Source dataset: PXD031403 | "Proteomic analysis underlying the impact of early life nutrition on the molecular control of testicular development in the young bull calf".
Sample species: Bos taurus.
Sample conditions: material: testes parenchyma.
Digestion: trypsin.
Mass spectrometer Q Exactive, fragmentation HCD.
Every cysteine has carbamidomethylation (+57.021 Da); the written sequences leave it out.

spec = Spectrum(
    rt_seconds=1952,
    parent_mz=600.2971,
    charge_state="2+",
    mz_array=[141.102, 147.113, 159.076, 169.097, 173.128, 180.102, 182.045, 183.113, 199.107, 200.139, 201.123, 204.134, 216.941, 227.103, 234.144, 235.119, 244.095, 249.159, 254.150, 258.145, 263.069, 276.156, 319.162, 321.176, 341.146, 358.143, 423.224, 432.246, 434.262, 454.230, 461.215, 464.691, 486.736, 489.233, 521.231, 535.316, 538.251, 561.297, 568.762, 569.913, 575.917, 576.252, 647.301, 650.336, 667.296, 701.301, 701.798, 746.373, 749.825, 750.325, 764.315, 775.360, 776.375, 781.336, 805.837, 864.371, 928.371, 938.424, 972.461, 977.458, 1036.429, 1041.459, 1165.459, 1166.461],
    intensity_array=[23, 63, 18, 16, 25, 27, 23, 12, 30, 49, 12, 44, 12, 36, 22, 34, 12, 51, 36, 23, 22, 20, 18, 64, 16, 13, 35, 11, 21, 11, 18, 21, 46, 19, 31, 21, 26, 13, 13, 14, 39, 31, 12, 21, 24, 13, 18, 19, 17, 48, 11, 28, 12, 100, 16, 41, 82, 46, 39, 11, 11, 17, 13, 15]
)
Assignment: NIPEVAEN(+0.98)GAGK (0.75)
Peak assignments:
* 147.113 = y1
* 204.134 = y2
* 647.301 = y7
* 746.373 = y8
* 972.461 = y10
* 486.736 = y10^2
* 454.230 = b4
* 258.145 = y3-NH3
* 200.139 = a2